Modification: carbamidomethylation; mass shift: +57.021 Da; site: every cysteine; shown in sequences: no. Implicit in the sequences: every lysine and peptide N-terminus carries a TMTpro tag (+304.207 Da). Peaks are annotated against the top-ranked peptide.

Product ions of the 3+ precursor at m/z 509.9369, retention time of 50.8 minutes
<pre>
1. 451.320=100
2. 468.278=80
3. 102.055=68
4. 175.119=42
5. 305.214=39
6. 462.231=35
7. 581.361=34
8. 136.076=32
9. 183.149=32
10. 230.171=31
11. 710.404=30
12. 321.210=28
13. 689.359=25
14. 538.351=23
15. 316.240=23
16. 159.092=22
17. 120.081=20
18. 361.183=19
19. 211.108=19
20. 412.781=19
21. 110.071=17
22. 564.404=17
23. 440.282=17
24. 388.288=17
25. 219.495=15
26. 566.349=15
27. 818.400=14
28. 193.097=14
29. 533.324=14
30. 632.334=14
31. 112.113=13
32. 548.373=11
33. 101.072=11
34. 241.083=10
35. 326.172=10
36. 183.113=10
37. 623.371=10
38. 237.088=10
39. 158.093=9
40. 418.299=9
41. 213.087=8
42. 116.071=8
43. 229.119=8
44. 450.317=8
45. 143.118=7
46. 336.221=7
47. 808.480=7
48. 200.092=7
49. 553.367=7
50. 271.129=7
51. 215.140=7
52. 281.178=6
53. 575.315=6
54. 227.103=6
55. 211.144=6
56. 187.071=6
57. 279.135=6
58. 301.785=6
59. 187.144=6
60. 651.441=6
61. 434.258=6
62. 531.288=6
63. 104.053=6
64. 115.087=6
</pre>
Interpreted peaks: 175.119 = y(1) +R, 361.183 = y(3) +GE, 462.231 = y(4) +T, 575.315 = y(5) +L, 632.334 = y(6) +G, 689.359 = y(7) +G, 818.400 = y(8) +E, 468.278 = b(1) +Y, 581.361 = b(2) +I, 710.404 = b(3) +E, 158.093 = y(1)-NH3, 440.282 = a(1), 553.367 = a(2), 102.055 = imm(E), 136.076 = imm(Y), 305.214 = cleaved tag
Possible sequences:
  YIEEGGLTGER	0.99
Mods: only the fixed ones
Chemical formula: C60[13C]7H107N15[15N]2O23
Matched intensity: 41%
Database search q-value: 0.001
Order not shown by the fragments: G9-E10

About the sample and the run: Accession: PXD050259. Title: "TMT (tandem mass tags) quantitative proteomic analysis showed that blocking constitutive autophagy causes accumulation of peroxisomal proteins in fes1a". The sample analysed here came from Arabidopsis thaliana. Proteins were proteolysed with trypsin. Data were collected with HCD fragmentation on Q Exactive HF.